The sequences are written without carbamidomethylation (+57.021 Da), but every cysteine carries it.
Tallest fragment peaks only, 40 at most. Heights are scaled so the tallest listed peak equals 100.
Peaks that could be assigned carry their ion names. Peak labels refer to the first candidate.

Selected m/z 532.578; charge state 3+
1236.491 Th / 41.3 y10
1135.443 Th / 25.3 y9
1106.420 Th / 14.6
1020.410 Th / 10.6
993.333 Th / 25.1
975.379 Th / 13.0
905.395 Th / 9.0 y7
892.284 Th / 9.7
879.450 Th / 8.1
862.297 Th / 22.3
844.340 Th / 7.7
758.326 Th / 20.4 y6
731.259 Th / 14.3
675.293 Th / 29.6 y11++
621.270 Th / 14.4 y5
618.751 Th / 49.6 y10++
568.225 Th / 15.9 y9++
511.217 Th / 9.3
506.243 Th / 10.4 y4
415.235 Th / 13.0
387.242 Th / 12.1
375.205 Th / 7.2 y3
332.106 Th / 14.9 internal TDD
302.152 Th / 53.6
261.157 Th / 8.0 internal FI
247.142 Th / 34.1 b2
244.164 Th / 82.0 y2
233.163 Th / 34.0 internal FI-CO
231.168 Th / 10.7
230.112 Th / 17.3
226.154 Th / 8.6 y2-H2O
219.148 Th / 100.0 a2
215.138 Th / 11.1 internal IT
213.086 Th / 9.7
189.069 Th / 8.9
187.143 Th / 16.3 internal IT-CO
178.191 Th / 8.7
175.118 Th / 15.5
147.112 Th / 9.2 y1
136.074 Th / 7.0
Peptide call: VFITDDFHDMMPK
Confidence: near certain, 99%
PTMs: none | Elemental formula: C72H106N16O21S2 | Bonds covered: 10 of 12 | Protein's organism: Homo sapiens

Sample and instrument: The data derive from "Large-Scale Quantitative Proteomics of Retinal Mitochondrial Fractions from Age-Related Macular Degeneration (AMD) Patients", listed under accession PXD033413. Source organism: Homo sapiens. Proteolysis: trypsin. Measured on Orbitrap Fusion Lumos.